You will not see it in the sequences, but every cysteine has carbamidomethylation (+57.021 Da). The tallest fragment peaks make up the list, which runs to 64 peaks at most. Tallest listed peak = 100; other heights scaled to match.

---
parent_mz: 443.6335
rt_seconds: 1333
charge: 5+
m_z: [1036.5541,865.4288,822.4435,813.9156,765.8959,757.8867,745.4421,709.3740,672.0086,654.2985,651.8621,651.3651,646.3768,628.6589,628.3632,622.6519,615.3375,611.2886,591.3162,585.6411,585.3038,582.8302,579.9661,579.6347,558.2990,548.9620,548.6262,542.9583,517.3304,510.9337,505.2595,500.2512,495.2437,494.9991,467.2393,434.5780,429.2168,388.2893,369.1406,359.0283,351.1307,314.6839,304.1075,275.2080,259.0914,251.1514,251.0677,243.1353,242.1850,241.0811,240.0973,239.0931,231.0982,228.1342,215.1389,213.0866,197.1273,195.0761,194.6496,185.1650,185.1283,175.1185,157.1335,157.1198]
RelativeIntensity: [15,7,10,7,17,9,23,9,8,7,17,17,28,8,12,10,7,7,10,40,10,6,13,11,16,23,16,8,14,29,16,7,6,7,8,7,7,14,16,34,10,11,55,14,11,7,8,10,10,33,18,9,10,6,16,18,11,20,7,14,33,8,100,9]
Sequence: ALEEQLNDHKYQVEELKK 0.99
PTMs: none
Calculated monoisotopic mass: 2213.1328 Da
Precursor error: -0.8 ppm
Explained intensity: 44%
Source protein: Myosin motor domain-containing protein (pdam_00004233, A0A3M6UH47)
Location: 1237-1254
Measured neutral mass: 2213.131 Da
Order taken from the database: A1-L2, N7-D8, Y11-Q12
Fragment ions:
157.13	a2
185.13	b2
510.93	y12^3
646.38	y5
548.96	y13^3+i
745.44	y6
651.86	y10^2+i
651.37	y10^2
765.90	y12^2
548.63	y13^3
1036.55	y8
275.21	y2
517.33	y4
388.29	y3
628.36	y5-18
314.68	y5-18^2
591.32	y14^3
822.44	y13^2
813.92	y13-17^2
434.58	y10^3
194.65	y3^2
582.83	y9^2

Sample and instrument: The biological source of the sample is Pocillopora acuta. Experimental condition: material: whole larvae (pool of 10); time: stage 4 settler. The digesting enzyme was trypsin. The instrument was Q Exactive HF, and the fragmentation method was HCD.